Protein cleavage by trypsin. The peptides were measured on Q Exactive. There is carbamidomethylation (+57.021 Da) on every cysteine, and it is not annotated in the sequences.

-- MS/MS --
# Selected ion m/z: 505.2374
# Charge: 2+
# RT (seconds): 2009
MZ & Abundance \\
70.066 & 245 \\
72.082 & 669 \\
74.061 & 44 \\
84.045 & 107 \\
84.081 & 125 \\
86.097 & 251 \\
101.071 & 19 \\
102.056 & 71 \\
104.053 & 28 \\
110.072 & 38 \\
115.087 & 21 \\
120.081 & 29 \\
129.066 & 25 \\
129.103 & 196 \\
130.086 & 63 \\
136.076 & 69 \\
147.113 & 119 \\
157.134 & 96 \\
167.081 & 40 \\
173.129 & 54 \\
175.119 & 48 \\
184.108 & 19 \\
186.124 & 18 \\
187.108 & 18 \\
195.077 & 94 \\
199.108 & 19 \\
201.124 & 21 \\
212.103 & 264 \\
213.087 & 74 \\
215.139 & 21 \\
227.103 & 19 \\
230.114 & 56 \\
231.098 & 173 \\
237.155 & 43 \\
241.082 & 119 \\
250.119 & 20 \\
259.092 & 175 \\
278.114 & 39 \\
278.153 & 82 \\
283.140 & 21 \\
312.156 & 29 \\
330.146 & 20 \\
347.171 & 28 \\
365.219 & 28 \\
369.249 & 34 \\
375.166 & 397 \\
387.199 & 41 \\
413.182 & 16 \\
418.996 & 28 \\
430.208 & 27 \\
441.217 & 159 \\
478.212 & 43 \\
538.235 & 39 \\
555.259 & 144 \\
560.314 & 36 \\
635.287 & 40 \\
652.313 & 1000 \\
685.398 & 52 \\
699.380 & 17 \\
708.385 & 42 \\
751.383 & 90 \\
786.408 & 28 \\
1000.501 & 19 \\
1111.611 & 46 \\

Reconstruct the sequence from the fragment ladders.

Precursor (2+) at m/z 505.2374: neutral mass 1008.460 Da.

y ladder, read from the C-terminal end, beginning with water plus a proton (19.018):
y1 147.113: +128.095 = K
y2 278.153: +131.040 = M
y3 441.217: +163.064 = Y
y4 555.259: +114.042 = N
y5 652.313: +97.054 = P
y6 751.383: +99.070 = V
Delta mass, final y ion to intact peptide (MH+): 258.08 = a gap consistent with E + E

The steps fix {258.08}VPNYMK, where a mass stands for residues that they leave open.

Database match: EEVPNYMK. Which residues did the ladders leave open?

258.08 = EE (calculated 258.085)
Calculated mass 1008.459 Da; observed 1008.460 Da.

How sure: 0.99
Fragment ions: y1 +K (147.11), y2 +M (278.15), y3 +Y (441.22), y4 +N (555.26), y5 +P (652.31), y6 +V (751.38), b2 +EE (259.09), y1-H2O (129.10), y1-NH3 (130.09), y4-NH3 (538.24), y5-NH3 (635.29), b2-H2O (241.08), a1 (102.06), a2 (231.10), internal-PN-CO (184.11), internal-PN (212.10), internal-NY-CO (250.12), internal-NY (278.11), internal-PNY (375.17), imm. P (70.07), imm. V (72.08), imm. E-H2O (84.05), imm. K-NH3 (84.08), imm. M (104.05), imm. Y (136.08)